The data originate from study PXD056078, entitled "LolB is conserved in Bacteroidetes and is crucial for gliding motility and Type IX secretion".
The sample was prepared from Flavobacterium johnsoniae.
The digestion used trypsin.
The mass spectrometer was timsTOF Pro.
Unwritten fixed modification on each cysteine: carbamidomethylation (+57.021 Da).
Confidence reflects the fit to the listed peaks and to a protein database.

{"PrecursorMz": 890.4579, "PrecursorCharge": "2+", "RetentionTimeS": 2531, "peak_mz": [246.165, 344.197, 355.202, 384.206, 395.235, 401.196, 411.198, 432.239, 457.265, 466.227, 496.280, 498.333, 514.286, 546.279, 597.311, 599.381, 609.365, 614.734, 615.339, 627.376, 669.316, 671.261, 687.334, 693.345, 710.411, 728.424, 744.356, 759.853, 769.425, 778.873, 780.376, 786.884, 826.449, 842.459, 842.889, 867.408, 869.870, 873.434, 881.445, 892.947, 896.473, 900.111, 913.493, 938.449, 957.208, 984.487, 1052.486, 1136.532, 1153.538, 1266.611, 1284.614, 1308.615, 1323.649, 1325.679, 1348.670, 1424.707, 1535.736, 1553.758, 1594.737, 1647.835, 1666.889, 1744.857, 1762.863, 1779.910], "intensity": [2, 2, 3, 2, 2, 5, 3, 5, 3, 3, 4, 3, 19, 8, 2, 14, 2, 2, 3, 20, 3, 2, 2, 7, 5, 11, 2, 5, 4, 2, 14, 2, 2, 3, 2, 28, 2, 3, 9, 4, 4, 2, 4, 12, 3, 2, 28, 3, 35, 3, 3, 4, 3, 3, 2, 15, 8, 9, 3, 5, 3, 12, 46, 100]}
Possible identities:
* LIETGITNASSFNWAR	99%
Modifications: none
Molecular formula: C79H122N22O25
Precursor mass error: +3.4 ppm
Matched intensity: 68%
Bonds covered: 12 of 15
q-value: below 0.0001
Taxon: Flavobacterium johnsoniae
Observed mass: 1778.901 Da
Order taken from the database: W14-R16
Ions assigned: y3 (432.239), b4 (457.265), b5-H2O (496.280), b5 (514.286), y4 (546.279), b6-H2O (609.365), b6 (627.376), y5 (693.345), b7-H2O (710.411), b7 (728.424), y6 (780.376), b8 (842.459), y7 (867.408), prec-H2O(2+) (881.445), b9-NH3 (896.473), b9 (913.493), y8 (938.449), y9 (1052.486), y10 (1153.538), y11 (1266.611), y12 (1323.649), b13 (1348.670), y13 (1424.707), y14-H2O (1535.736), y14 (1553.758), prec (1779.910)